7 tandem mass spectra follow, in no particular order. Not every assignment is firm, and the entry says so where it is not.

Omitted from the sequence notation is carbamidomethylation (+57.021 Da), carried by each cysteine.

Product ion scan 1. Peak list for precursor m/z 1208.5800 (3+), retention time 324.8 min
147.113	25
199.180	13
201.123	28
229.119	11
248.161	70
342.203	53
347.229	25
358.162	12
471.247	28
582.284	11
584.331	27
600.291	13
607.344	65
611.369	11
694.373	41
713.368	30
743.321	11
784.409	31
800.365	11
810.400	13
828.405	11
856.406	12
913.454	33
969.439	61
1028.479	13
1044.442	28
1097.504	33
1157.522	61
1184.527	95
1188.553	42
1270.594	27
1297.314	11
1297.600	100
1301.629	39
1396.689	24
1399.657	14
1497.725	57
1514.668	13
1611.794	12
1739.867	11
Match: IIDLEEAEDEIEDIQQEITVLSQCDSPYVTK with an M+1 precursor
Confidence: moderate, 65%
Other possibilities: IIDLEEAEDEIEDIQ[Deamidated]QEITVLSQCDSPYVTK (very weak, 15%); IIDLEEAEDEIEDIQQ[Deamidated]EITVLSQCDSPYVTK (very weak, 10%)
From protein: Serine/threonine-protein kinase 24 (STK24, Q9Y6E0)
Ion assignments (best match): 147.113 is y1; 199.180 is a2; 201.123 is internal TV; 229.119 is internal ID; 248.161 is y2; 342.203 is b3; 347.229 is y3; 358.162 is internal DLE; 471.247 is internal IDLE; 584.331 is b5; 607.344 is y5; 694.373 is y6; 713.368 is b6; 784.409 is b7; 913.454 is b8; 969.439 is y8; 1028.479 is b9; 1097.504 is y9; 1157.522 is b10; 1184.527 is y10; 1270.594 is b11; 1297.600 is y11; 1396.689 is y12; 1399.657 is b12; 1497.725 is y13; 1514.668 is b13; 1739.867 is y15

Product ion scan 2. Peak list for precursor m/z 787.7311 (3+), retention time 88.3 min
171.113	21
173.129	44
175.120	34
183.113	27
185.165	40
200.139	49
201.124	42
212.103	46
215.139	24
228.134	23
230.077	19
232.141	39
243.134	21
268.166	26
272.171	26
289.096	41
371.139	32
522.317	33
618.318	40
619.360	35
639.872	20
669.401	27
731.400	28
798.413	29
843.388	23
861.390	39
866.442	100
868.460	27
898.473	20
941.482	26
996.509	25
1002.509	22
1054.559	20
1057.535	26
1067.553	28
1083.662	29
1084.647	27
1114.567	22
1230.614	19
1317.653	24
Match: QVCQLPGLFSYAQHIASIDGR with an M+1 precursor
Confidence: strong, 85%
Other possibilities: something unlisted (very weak, 15%)
Modifications: only the fixed ones
From protein: Mitochondrial carrier homolog 2 (MTCH2, Q9Y6C9)
Ion assignments: 175.120 is y1; 200.139 is a2; 228.134 is b2; 232.141 is y2; 268.166 is internal LPG; 371.139 is b3-17; 618.318 is y6; 731.400 is y7; 866.442 is y16(2+); 868.460 is y8; 996.509 is y9; 1067.553 is y10; 1230.614 is y11; 1317.653 is y12

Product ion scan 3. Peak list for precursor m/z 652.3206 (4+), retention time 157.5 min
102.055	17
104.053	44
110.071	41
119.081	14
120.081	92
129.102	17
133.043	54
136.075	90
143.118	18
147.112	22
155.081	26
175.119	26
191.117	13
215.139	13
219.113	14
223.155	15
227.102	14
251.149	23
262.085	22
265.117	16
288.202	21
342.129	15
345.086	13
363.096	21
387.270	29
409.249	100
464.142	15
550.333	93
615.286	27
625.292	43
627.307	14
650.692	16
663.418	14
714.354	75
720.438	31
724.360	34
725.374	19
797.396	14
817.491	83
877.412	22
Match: YNSHLVPEDGTLTCSDPGIYVLR
Confidence: strong, 90%
Modifications: only the fixed ones
From protein: SEC14-like protein 2 (SEC14L2, O76054)
Ion assignments: 102.055 is immonium E; 110.071 is immonium H; 133.043 is immonium C(cam); 136.075 is immonium Y; 155.081 is internal PG; 175.119 is y1; 215.139 is internal TL; 223.155 is internal HL-28; 227.102 is internal PE; 251.149 is internal HL; 262.085 is internal TC; 288.202 is y2; 342.129 is internal PED; 345.086 is internal CSD-18; 363.096 is internal CSD; 387.270 is y3; 409.249 is y7(2+); 464.142 is internal TCSD; 550.333 is y4; 615.286 is b5; 663.418 is y5; 714.354 is b6; 720.438 is y6; 817.491 is y7

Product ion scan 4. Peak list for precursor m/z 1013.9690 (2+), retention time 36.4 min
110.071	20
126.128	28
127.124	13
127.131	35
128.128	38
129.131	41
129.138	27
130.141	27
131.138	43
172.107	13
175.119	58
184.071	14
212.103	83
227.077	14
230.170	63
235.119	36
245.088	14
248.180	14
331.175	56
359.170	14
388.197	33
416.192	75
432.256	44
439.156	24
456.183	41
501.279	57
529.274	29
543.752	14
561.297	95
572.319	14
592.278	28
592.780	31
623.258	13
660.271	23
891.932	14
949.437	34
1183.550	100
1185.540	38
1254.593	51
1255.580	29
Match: [Carbamyl]-SNPGGFGIAPHCLDEGTVR
Confidence: very strong, 99%
Modifications: carbamylation on the N-terminus
From protein: Centromere protein V (CENPV, Q7Z7K6)
Ion assignments: 110.071 is immonium H; 175.119 is y1; 212.103 is internal PGG; 227.077 is b2-18; 245.088 is b2; 359.170 is internal PGGF; 416.192 is internal PGGFG; 432.256 is y4; 439.156 is b5-17; 456.183 is b5; 529.274 is internal PGGFGI; 543.752 is y9(2+); 561.297 is y5; 592.278 is y10(2+); 592.780 is y10(2+) iso1; 623.258 is internal PHCLD; 660.271 is b7; 891.932 is y17(2+); 949.437 is y8; 1183.550 is y10; 1254.593 is y11

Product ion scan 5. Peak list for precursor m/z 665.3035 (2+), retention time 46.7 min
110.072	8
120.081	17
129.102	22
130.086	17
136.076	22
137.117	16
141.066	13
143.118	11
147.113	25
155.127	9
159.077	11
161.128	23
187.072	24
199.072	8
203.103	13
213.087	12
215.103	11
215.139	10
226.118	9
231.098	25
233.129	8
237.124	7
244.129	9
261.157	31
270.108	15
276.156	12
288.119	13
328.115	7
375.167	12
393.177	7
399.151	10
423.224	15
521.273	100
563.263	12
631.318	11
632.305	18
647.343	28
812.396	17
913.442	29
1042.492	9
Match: ADTQ[Deamidated]TYQPYNK
Confidence: very strong, 99%
Modifications: deamidation on Q4
From protein: Enhancer of rudimentary homolog (ERH, P84090)
Ion assignments: 129.102 is y1-18; 130.086 is y1-17; 136.076 is immonium Y; 147.113 is y1; 159.077 is a2; 187.072 is b2; 203.103 is internal TQ[Deamidated]-28; 213.087 is internal TQ[Deamidated]-18; 226.118 is internal QP; 231.098 is internal TQ[Deamidated]; 244.129 is y2-17; 261.157 is y2; 270.108 is b3-18; 288.119 is b3; 375.167 is internal PYN; 393.177 is internal TYQ; 399.151 is b4-18; 521.273 is y4; 563.263 is y9-18(2+); 632.305 is y5-17; 812.396 is y6; 913.442 is y7; 1042.492 is y8

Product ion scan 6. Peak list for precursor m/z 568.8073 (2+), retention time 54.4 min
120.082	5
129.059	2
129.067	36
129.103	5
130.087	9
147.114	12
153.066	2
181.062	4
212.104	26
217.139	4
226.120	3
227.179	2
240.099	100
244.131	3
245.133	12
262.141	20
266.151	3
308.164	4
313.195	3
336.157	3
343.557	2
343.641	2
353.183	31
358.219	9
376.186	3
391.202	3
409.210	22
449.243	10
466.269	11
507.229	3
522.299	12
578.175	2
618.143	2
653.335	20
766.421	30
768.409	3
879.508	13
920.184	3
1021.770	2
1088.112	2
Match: [Acetyl]-SQLLMLFDK
Confidence: very strong, 99%
Modifications: acetylation on the N-terminus
From protein: GATOR1 complex protein NPRL3 (NPRL3, Q12980)
Ion assignments: 120.082 is immonium F; 129.103 is y1-18; 130.087 is y1-17; 147.114 is y1; 217.139 is internal LM-28; 227.179 is internal LL; 240.099 is b2-18; 244.131 is y2-18; 245.133 is internal LM; 262.141 is y2; 353.183 is b3-18; 358.219 is internal LLM; 376.186 is internal LFD; 391.202 is y3-18; 409.210 is y3; 466.269 is b4-18; 507.229 is internal MLFD; 522.299 is y4; 653.335 is y5; 766.421 is y6; 879.508 is y7

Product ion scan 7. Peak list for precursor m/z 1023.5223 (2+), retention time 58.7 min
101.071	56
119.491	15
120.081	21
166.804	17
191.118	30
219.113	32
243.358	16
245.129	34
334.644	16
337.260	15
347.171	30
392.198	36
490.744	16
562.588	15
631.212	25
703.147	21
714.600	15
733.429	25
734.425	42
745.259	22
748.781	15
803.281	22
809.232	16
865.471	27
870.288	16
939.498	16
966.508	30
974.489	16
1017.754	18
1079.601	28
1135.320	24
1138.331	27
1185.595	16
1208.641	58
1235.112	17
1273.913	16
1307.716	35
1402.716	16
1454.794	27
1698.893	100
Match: AFQPFFVELTMPYSVIR with an M+1 precursor
Confidence: weak, 45%
Other possibilities: AFQ[Deamidated]PFFVELTMPYSVIR (weak, 45%)
Ion assignments (best match): 101.071 is immonium Q; 120.081 is immonium F; 191.118 is a2; 219.113 is b2; 245.129 is internal PF; 347.171 is b3; 392.198 is internal PFF; 734.425 is y6; 865.471 is y7; 966.508 is y8; 1079.601 is y9; 1208.641 is y10; 1307.716 is y11; 1454.794 is y12; 1698.893 is y14

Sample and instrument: The sample was taken from Homo sapiens. Digestion of the proteins employed trypsin. How were the ions fragmented? By HCD.